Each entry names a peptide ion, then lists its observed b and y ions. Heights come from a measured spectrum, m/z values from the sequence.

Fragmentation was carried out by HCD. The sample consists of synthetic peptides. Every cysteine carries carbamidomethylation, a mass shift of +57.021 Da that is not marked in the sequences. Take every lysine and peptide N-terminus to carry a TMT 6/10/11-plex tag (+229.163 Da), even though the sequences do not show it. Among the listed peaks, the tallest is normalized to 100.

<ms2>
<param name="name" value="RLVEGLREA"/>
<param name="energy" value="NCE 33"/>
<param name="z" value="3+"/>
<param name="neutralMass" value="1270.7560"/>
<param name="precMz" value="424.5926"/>
<mz_values>193.639 219.098 244.645 250.181 273.156 299.716 364.237 375.199 386.271 392.748 449.290 488.283 545.304 598.424 674.347 773.415 784.488 886.499 897.572</mz_values>
<intensity_values>34 2 2 8 2 6 31 9 4 54 47 12 100 1 72 13 2 8 2</intensity_values>
<assignment>"b1^2" "y2" "y4^2" "b2^2" "y5^2" "b3^2" "b4^2" "y3" "b1" "b5^2" "b6^2" "y4" "y5" "b3" "y6" "y7" "b5" "y8" "b6"</assignment>
</ms2>

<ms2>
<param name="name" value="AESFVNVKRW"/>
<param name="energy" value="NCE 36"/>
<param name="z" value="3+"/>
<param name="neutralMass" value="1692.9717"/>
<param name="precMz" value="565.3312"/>
<mz_values>205.097 301.207 359.732 361.198 409.266 430.250 466.287 515.822 517.282 589.356 632.872 664.350 667.398 697.393 718.456 763.419 817.525 877.462 931.568 976.530 1030.636 1177.704 1264.736</mz_values>
<intensity_values>6 15 2 7 6 28 6 7 59 5 37 100 40 31 5 33 4 29 10 7 6 5 4</intensity_values>
<assignment>"y1" "b1" "y3^2" "y2" "y4^2" "b2" "y5^2" "y6^2" "b3" "y7^2" "y8^2" "b4" "b8^2" "y9^2" "y3" "b5" "y4" "b6" "y5" "b7" "y6" "y7" "y8"</assignment>
</ms2>

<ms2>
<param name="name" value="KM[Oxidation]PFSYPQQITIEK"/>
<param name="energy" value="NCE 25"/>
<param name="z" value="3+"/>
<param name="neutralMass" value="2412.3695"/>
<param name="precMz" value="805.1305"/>
<mz_values>367.735 376.276 489.796 505.318 533.312 593.356 614.844 618.402 663.370 674.887 719.450 727.399 791.429 791.938 832.534 840.464 847.971 898.495 955.036 960.593 1019.558 1065.617 1088.651 1185.704 1228.680 1348.767 1435.799 1453.791</mz_values>
<intensity_values>3 26 10 41 21 79 77 23 8 13 100 28 77 46 38 5 97 31 18 18 13 5 8 44 44 3 3 5</intensity_values>
<assignment>"b2^2" "y1" "b4^2" "y2" "b5^2" "y8^2" "b6^2" "y3" "b7^2" "y9^2" "y4" "b8^2" "b9^2" "y11^2" "y5" "y12^2" "b10^2" "b11^2" "b12^2" "y6" "b13^2" "b5" "y7" "y8" "b6" "y9" "y10" "b8"</assignment>
</ms2>

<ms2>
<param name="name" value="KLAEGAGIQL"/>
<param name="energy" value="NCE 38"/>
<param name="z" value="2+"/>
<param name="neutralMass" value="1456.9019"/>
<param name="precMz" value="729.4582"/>
<mz_values>132.102 260.160 479.310 514.829 543.340 587.428 599.882 663.911 700.512 771.549 900.592 957.613 1028.651 1085.672 1198.756</mz_values>
<intensity_values>3 7 14 25 100 9 23 15 4 4 5 4 5 16 4</intensity_values>
<assignment>"y1" "y2" "b5^2" "b6^2" "b7^2" "b1" "b8^2" "b9^2" "b2" "b3" "b4" "b5" "b6" "b7" "b8"</assignment>
</ms2>

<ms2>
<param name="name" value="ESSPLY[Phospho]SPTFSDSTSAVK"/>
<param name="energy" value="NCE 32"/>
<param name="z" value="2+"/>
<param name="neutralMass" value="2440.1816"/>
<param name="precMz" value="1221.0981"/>
<mz_values>359.213 376.276 446.245 475.344 533.277 546.381 630.330 633.413 734.461 743.414 821.493 936.520 954.963 986.443 1023.552 1073.475 1170.620 1368.721 1418.644 1455.753 1620.703 1698.782 1908.919 1995.951</mz_values>
<intensity_values>47 100 38 31 100 20 4 24 14 35 64 12 8 44 22 28 17 51 4 35 18 6 17 5</intensity_values>
<assignment>"b1" "y1" "b2" "y2" "b3" "y3" "b4" "y4" "y5" "b5" "y6" "y7" "y15^2" "b6" "y8" "b7" "y9" "y11" "b10" "y12" "b12" "y13" "y15" "y16"</assignment>
</ms2>

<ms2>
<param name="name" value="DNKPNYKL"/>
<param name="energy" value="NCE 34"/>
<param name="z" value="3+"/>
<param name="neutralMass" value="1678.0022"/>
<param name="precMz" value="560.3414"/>
<mz_values>345.197 408.753 457.279 459.240 489.360 514.300 595.832 610.892 652.423 667.913 766.466 816.498 863.519</mz_values>
<intensity_values>65 97 6 19 26 32 23 29 16 100 13 13 77</intensity_values>
<assignment>"b1" "b3^2" "b4^2" "b2" "y2" "b5^2" "b6^2" "y6^2" "y3" "y7^2" "y4" "b3" "y5"</assignment>
</ms2>

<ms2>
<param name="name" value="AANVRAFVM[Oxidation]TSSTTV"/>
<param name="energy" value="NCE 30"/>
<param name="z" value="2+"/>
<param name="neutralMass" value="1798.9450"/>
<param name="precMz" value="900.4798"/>
<mz_values>219.134 301.207 320.182 372.244 480.285 486.287 529.819 585.356 603.337 653.861 697.377 740.893 791.416 841.940 959.562 1058.631 1215.604 1581.826</mz_values>
<intensity_values>61 55 11 30 17 25 31 13 21 14 35 67 87 100 22 34 9 21</intensity_values>
<assignment>"y2" "b1" "y3" "b2" "b7^2" "b3" "b8^2" "b4" "b9^2" "b10^2" "b11^2" "b12^2" "b13^2" "b14^2" "b7" "b8" "y11" "b13"</assignment>
</ms2>

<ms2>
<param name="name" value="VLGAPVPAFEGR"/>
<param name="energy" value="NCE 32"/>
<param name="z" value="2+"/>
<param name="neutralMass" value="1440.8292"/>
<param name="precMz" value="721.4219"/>
<mz_values>175.119 232.140 329.239 361.183 442.323 499.344 508.251 570.381 579.289 667.434 676.341 766.502 775.410 872.462 934.592 943.500 1000.521 1081.661 1113.605 1210.703 1267.725</mz_values>
<intensity_values>15 49 90 4 53 36 4 77 2 7 26 65 4 81 12 18 69 7 100 20 8</intensity_values>
<assignment>"y1" "y2" "b1" "y3" "b2" "b3" "y4" "b4" "y5" "b5" "y6" "b6" "y7" "y8" "b8" "y9" "y10" "b9" "y11" "b10" "b11"</assignment>
</ms2>